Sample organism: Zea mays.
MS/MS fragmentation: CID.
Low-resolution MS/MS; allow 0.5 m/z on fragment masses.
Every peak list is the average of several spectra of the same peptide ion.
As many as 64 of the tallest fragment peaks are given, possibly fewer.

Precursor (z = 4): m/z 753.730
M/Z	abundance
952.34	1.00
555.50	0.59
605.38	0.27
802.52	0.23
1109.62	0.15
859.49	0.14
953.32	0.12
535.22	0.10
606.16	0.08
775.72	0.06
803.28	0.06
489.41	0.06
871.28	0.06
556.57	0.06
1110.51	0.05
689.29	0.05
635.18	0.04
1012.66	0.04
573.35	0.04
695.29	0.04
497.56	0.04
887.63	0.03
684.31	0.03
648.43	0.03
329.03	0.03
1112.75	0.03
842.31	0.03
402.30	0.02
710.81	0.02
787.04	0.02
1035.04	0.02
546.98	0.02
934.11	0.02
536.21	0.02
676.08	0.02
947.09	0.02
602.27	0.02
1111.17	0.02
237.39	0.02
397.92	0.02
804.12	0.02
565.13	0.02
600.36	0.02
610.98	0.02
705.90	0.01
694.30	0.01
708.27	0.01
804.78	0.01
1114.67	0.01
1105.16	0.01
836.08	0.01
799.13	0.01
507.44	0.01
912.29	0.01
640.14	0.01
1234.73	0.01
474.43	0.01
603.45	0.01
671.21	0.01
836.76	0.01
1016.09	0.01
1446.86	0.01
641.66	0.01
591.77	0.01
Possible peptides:
1. [TMT6plex]-VPITVIK[TMT6plex]PIALLGEPPLLSISNLR: 0.99
Modifications: a TMT 6/10/11-plex tag on the N-terminus and a TMT 6/10/11-plex tag on K7
Annotated peaks: y3 402.30, y4 489.41, y10++ 555.50, y5 602.27, b7++ 605.38, y12++ 648.43, y6 689.29, y7 802.52, b12++ 859.49, b13++ 887.63, b14++ 952.34, y9 1012.66, y10 1109.62, y10 iso1 1110.51